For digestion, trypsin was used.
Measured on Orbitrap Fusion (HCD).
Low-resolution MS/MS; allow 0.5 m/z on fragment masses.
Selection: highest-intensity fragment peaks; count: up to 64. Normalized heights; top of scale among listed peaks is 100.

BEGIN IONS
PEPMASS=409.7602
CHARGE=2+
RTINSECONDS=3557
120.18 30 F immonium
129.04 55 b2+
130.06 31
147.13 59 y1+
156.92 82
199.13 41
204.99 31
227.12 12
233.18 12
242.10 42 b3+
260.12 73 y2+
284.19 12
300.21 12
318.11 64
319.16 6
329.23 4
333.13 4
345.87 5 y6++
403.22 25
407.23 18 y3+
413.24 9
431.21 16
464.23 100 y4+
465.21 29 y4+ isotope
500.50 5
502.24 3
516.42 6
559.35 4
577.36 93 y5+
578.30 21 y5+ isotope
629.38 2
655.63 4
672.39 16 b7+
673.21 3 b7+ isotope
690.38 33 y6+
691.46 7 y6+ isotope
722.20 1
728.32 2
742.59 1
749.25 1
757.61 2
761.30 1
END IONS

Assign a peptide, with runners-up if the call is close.
1. GAIIGFLK [almost certain]

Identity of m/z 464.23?
m/z 464.23 = y4+; the last 4 residues (GFLK), charge 1+.

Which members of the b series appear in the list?
b2, b3 and b7.

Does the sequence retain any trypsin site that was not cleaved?
The peptide contains none.

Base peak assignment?
What appears at m/z 464.23 is y4+, namely the last 4 residues (GFLK), charge 1+.